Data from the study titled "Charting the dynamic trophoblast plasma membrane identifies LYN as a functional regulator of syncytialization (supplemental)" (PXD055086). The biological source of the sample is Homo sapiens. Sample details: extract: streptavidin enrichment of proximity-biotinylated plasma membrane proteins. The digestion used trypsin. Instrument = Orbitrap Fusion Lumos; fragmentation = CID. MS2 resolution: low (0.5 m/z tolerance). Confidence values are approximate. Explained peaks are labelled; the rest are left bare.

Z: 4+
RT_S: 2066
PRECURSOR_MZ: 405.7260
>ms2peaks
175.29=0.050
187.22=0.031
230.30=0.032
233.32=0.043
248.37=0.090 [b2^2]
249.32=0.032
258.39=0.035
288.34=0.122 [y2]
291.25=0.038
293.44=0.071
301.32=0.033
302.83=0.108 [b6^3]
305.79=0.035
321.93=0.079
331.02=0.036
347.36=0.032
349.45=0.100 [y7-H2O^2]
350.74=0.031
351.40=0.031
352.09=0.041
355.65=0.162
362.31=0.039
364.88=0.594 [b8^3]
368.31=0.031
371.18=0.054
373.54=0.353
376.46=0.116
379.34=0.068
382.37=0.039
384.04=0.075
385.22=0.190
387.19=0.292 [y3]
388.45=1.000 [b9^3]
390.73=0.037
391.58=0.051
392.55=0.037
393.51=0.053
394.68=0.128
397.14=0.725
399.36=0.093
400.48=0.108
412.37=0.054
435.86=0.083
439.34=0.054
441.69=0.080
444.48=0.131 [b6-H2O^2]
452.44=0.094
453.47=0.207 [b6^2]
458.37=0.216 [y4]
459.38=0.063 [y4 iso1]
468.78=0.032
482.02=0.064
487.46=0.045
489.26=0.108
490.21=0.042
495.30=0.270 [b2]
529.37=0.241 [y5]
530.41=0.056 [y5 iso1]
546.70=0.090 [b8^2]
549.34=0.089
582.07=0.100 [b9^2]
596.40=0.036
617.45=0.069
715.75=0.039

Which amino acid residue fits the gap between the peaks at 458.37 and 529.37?
Here the gap is 71.00, a match for alanine (A) with its residue mass of 71.04.

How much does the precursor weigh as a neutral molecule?
The value is 1618.875 Da, the product of (m/z − 1.00728) and 4.

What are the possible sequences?
1. [TMT6plex]-HQSVSHGEAAVIR (99%)

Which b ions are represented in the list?
b2, b6, b8 and b9.

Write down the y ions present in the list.
y2, y3, y4 and y5.

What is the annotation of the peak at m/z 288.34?
Peak m/z 288.34 -> y2: the last 2 residues (IR), charge 1+.

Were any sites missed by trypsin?
No missed sites.